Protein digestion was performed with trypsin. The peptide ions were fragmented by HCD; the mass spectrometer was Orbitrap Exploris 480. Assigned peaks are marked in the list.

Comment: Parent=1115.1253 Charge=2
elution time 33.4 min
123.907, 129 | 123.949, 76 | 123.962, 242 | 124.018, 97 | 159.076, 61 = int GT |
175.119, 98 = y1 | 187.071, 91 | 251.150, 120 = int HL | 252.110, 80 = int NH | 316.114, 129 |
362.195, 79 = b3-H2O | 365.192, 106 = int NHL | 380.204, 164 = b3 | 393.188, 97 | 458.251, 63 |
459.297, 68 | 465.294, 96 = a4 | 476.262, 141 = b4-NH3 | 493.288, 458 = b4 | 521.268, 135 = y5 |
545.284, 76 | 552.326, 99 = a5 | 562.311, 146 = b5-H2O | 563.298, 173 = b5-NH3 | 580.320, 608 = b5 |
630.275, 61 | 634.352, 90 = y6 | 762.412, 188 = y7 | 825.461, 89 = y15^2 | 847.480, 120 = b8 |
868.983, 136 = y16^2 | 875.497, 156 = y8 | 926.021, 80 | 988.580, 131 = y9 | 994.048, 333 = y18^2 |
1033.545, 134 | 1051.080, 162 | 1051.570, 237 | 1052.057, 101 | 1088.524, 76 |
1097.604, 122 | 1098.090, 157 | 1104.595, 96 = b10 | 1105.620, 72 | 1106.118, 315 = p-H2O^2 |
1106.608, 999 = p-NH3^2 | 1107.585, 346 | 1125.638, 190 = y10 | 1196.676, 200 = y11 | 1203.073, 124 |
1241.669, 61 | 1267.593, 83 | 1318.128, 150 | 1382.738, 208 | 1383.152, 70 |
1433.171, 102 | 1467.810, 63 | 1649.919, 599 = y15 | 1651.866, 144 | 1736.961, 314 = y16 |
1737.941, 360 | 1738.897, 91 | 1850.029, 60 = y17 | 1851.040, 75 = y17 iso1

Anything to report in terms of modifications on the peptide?
None.

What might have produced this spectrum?
KNHLSPGLWAHLIQLSGTTR
How sure: probable, 90%

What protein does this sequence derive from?
Uncharacterized protein (Amuc_1704, B2UMG6), residues 323 to 342.

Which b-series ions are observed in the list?
b3, b4, b5, b8 and b10.

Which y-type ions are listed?
y1, y5, y6, y7, y8, y9, y10, y11, y15, y16, y17 and y18.

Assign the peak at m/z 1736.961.
Assignment for m/z 1736.961: y16, i.e. the last 16 residues (SPGLWAHLIQLSGTTR), charge 1+.